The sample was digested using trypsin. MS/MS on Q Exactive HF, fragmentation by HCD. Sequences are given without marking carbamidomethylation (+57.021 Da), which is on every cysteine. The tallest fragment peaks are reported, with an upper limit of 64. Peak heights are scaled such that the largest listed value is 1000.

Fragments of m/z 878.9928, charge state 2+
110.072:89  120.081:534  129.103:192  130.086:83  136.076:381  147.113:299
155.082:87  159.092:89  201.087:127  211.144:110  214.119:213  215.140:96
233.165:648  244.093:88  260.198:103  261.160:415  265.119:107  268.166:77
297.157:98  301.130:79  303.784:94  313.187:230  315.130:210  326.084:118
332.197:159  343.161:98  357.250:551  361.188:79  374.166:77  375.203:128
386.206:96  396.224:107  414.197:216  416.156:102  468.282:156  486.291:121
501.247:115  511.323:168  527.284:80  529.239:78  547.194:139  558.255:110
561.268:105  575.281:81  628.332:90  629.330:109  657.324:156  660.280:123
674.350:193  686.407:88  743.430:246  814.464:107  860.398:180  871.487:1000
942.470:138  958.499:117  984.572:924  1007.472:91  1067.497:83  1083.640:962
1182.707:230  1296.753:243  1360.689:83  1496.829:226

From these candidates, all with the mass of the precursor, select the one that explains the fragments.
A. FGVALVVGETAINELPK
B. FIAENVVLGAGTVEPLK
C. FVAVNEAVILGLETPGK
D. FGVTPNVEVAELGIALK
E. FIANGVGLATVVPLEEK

B
The b and y ions that match come to 4 for A, 17 for B, 2 for C, 2 for D and 4 for E.

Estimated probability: 90%
Fragment assignments:
  120.081 immonium F
  129.103 y_1-H2O
  130.086 y_1-NH3
  147.113 y_1
  201.087 int(AE)
  211.144 int(PL)
  214.119 int(NV)
  233.165 a_2
  244.093 int(EN)
  260.198 y_2
  261.160 b_2
  313.187 int(NVV)
  315.130 int(AEN)
  332.197 b_3
  343.161 int(ENV)
  357.250 y_3
  414.197 int(AENV)
  468.282 y_4-H2O
  486.291 y_4
  558.255 b_5-NH3
  575.281 b_5
  657.324 b_6-NH3
  674.350 b_6
  686.407 y_6
  743.430 y_7
  814.464 y_8
  871.487 y_9
  984.572 y_10
  1083.640 y_11
  1182.707 y_12
  1296.753 y_13
  1496.829 y_15